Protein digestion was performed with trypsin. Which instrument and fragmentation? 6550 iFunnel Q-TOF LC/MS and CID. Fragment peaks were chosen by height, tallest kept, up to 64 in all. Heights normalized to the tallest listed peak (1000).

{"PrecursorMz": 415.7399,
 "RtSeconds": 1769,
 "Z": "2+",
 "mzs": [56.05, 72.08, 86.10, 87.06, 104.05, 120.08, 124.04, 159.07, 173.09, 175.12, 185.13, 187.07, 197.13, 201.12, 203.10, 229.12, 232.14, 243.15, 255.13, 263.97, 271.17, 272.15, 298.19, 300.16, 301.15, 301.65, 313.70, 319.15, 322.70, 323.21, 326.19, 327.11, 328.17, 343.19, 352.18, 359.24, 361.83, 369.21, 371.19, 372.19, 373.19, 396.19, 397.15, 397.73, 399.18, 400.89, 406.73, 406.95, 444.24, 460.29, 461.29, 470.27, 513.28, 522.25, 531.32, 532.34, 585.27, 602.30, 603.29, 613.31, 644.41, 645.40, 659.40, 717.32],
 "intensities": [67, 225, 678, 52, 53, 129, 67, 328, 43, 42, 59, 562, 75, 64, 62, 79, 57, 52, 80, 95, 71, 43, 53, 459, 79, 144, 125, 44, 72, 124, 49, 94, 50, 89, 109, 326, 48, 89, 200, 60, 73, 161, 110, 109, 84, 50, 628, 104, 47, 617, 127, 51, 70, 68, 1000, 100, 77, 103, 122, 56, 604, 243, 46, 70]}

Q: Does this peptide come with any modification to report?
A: No, none.

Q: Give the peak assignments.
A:
m/z 86.10: imm(L/I)
m/z 159.07: a(2)
m/z 185.13: internal-LA
m/z 187.07: b(2)
m/z 271.17: y(2)-NH3
m/z 300.16: b(3)
m/z 313.70: y(6)-H2O^2
m/z 322.70: y(6)^2
m/z 359.24: y(3)
m/z 371.19: b(4)
m/z 406.73: p-H2O^2
m/z 460.29: y(4)
m/z 531.32: y(5)
m/z 644.41: y(6)

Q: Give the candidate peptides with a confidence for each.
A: GELATALR (probable, 95%)